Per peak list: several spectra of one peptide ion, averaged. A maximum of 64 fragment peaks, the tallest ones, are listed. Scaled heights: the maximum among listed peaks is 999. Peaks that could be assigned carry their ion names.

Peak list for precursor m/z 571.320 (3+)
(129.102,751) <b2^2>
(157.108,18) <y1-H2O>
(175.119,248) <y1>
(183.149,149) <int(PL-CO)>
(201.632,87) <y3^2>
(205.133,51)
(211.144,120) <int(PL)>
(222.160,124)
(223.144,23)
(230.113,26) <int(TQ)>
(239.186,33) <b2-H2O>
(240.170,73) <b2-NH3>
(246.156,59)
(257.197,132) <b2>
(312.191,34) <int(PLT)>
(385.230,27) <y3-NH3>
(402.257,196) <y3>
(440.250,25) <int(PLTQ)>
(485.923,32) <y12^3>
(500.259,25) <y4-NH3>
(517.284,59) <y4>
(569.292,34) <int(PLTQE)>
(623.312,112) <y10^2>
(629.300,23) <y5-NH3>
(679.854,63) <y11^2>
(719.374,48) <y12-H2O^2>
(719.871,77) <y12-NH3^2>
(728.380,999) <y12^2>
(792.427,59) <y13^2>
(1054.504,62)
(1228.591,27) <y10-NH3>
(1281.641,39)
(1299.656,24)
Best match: KKPLTQEQLEDARR (99%)
Modified residues: none; Formula: C72H126N24O24; Calculated mass: 1710.9377 Da; Matched intensity: 90%; Order not shown by the fragments: T5-E10, A12-R13

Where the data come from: Origin (species): Escherichia coli. Precursor fragmentation: HCD.